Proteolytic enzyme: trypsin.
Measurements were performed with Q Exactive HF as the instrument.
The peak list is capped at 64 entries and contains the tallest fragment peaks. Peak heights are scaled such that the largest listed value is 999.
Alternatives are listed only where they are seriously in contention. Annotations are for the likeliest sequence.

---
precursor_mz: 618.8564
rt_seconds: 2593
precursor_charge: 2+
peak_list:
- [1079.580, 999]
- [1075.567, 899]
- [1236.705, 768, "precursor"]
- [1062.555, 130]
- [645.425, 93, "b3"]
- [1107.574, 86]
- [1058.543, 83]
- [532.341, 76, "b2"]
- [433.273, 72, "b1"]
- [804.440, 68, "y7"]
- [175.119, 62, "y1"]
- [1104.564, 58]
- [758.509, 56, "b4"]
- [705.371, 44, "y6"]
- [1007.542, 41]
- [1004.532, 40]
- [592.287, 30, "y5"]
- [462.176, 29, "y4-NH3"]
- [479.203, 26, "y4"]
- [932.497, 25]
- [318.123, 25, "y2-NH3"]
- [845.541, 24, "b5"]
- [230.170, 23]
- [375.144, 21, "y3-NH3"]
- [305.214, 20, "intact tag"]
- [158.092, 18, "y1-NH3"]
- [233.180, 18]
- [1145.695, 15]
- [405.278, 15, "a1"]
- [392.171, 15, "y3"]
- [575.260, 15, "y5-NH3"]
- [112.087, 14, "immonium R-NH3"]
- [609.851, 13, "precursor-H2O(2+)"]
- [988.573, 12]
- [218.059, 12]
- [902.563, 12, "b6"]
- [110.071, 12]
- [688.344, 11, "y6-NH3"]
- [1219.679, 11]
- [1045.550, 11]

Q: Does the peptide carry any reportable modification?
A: The answer is yes: a TMTpro tag on the N-terminus and carbamidomethylation on C7.

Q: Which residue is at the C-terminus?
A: R (arginine).

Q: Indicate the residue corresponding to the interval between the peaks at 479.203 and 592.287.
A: The match is leucine or isoleucine (L/I): gap 113.084, residue mass 113.084.

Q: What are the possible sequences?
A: (tmtpro)-QVLLSGC(cam)R [near certain, 99%]

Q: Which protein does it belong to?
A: 1-phosphatidylinositol 4,5-bisphosphate phosphodiesterase beta-1 (Plcb1, P10687), residues 351 to 358 (other genes whose proteins hold it: 1).